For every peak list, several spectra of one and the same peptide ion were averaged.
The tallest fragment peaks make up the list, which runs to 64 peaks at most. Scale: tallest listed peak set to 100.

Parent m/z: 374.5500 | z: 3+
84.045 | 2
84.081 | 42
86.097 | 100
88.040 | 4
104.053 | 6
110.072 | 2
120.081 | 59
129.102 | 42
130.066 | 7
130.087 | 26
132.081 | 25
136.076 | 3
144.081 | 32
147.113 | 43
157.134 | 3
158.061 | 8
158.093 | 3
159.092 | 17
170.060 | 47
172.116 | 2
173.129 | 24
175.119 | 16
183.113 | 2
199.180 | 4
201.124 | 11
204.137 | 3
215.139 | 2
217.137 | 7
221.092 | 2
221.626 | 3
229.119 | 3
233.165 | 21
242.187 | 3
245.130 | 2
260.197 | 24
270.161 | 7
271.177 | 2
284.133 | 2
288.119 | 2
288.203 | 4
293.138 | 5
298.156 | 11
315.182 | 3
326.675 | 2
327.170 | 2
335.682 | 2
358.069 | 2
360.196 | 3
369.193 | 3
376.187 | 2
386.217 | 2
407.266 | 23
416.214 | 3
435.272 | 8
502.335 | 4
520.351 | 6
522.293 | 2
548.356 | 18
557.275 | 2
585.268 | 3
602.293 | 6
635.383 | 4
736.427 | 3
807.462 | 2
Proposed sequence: WKATDLFLK
Assignment confidence: secure, 99%
Formula: C55H84N12O13; Calculated monoisotopic mass: 1120.6281 Da; Share of listed intensity explained: 63%; Source protein: Phosphoenolpyruvate carboxylase (ppc, P00864); Position in protein: 273-281; Stretches of unproven order: W1-K2
Peak assignments: 84.081: imm(K-NH3); 86.097: imm(L/I); 88.040: imm(D); 120.081: imm(F); 129.102: y1-H2O; 130.087: y1-NH3; 147.113: y1; 158.093: b2(2+); 159.092: imm(W); 201.124: int DL-CO; 204.137: y3(2+); 229.119: int DL; 242.187: y2-H2O; 260.197: y2; 288.119: int ATD; 293.138: b5-NH3(2+); 298.156: b2-NH3; 315.182: b2; 369.193: b3-NH3; 376.187: int DLF; 386.217: b3; 407.266: y3; 416.214: int KATD; 502.335: y4-H2O; 520.351: y4; 585.268: b5-NH3; 602.293: b5; 635.383: y5; 736.427: y6; 807.462: y7

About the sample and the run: The sample material stems from Escherichia coli. Peptides were fragmented with HCD.